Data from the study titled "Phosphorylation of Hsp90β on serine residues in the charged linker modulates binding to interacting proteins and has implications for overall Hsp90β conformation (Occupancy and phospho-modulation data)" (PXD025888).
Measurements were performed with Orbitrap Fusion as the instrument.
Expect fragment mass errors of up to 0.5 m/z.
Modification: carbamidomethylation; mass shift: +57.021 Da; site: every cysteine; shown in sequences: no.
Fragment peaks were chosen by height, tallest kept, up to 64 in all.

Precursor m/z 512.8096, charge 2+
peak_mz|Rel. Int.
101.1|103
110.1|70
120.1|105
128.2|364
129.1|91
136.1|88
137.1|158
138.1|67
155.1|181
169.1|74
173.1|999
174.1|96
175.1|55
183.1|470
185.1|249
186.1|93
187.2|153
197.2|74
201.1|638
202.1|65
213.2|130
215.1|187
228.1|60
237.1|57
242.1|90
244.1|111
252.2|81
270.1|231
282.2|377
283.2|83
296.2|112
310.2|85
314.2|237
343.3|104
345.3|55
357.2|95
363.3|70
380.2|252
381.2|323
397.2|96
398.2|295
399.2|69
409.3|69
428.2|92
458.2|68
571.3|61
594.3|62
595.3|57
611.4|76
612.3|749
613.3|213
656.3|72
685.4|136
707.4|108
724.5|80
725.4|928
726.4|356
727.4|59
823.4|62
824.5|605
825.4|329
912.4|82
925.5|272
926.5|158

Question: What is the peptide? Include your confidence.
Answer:
1. VTVLTLQDK(+8): firm, 99%

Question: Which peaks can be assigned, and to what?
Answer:
173.1,a(2)
725.4,y(6)
612.3,y(5)
201.1,b(2)
824.5,y(7)
183.1,b(2)-H2O
282.2,b(3)-H2O
726.4,y(6) iso1
825.4,y(7) iso1
381.2,y(3)-NH3
398.2,y(3)
925.5,y(8)
380.2,y(3)-H2O
270.1,y(2)
613.3,y(5) iso1
155.1,y(1)
137.1,y(1)-H2O
926.5,y(8) iso1
252.2,y(2)-H2O
363.3,y(6) 2+
399.2,y(3) iso1
594.3,y(5)-H2O